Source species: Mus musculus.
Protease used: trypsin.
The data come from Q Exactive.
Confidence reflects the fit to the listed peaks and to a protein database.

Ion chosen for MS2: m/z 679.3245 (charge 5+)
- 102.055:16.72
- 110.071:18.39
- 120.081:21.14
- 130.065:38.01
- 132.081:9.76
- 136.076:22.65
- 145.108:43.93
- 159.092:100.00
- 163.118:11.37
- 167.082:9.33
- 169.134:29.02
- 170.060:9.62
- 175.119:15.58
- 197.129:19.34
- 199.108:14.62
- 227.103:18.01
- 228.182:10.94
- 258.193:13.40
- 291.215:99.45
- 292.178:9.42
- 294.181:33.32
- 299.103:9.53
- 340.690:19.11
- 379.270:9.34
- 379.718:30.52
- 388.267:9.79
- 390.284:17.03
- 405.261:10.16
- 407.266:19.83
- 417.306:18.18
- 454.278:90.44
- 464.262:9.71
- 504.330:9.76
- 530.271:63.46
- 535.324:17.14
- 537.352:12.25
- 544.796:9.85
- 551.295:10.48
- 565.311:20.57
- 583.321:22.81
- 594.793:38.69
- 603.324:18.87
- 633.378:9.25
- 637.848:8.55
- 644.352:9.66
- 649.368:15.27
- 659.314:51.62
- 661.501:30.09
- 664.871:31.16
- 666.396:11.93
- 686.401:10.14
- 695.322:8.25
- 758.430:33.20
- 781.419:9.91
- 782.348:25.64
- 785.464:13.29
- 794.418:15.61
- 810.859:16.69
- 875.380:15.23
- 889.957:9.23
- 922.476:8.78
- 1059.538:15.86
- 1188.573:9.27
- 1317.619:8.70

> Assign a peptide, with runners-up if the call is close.
[+144.1021]-K[+144.1021]PEDWDEEMDGEWEPPVIQNPEYK[+144.1021]
Posterior probability: 99%
Competing matches: none

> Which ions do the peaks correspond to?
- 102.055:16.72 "E immonium"
- 110.071:18.39 "?"
- 120.081:21.14 "?"
- 130.065:38.01 "?"
- 132.081:9.76 "?"
- 136.076:22.65 "Y immonium"
- 145.108:43.93 "cleaved tag"
- 159.092:100.00 "W immonium"
- 163.118:11.37 "?"
- 167.082:9.33 "?"
- 169.134:29.02 "int. PV-CO"
- 170.060:9.62 "?"
- 175.119:15.58 "?"
- 197.129:19.34 "int. PV"
- 199.108:14.62 "int. PE-CO"
- 227.103:18.01 "int. PE"
- 228.182:10.94 "?"
- 258.193:13.40 "?"
- 291.215:99.45 "y1"
- 292.178:9.42 "?"
- 294.181:33.32 "int. PPV"
- 299.103:9.53 "?"
- 340.690:19.11 "y4^2"
- 379.270:9.34 "?"
- 379.718:30.52 "b4^2"
- 388.267:9.79 "?"
- 390.284:17.03 "?"
- 405.261:10.16 "?"
- 407.266:19.83 "int. PPVI"
- 417.306:18.18 "b1"
- 454.278:90.44 "y2"
- 464.262:9.71 "?"
- 504.330:9.76 "?"
- 530.271:63.46 "b6^2"
- 535.324:17.14 "int. PPVIQ"
- 537.352:12.25 "?"
- 544.796:9.85 "?"
- 551.295:10.48 "?"
- 565.311:20.57 "y3-H2O"
- 583.321:22.81 "y3"
- 594.793:38.69 "b7^2"
- 603.324:18.87 "?"
- 633.378:9.25 "?"
- 637.848:8.55 "?"
- 644.352:9.66 "?"
- 649.368:15.27 "int. PPVIQN"
- 659.314:51.62 "b8^2"
- 661.501:30.09 "?"
- 664.871:31.16 "y10^2"
- 666.396:11.93 "?"
- 686.401:10.14 "?"
- 695.322:8.25 "?"
- 758.430:33.20 "b4"
- 781.419:9.91 "?"
- 782.348:25.64 "b10^2"
- 785.464:13.29 "?"
- 794.418:15.61 "y5"
- 810.859:16.69 "b11^2"
- 875.380:15.23 "b12^2"
- 889.957:9.23 "?"
- 922.476:8.78 "y6"
- 1059.538:15.86 "b6"
- 1188.573:9.27 "b7"
- 1317.619:8.70 "b8"

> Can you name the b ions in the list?
b1, b4, b6, b7, b8, b10, b11 and b12.

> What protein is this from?
Calreticulin (Calr, P14211), residues 249 to 272.

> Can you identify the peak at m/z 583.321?
m/z: 583.321 | Ion: y3 | Description: the last 3 residues (EYK), charge 1+

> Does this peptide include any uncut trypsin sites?
Zero missed sites.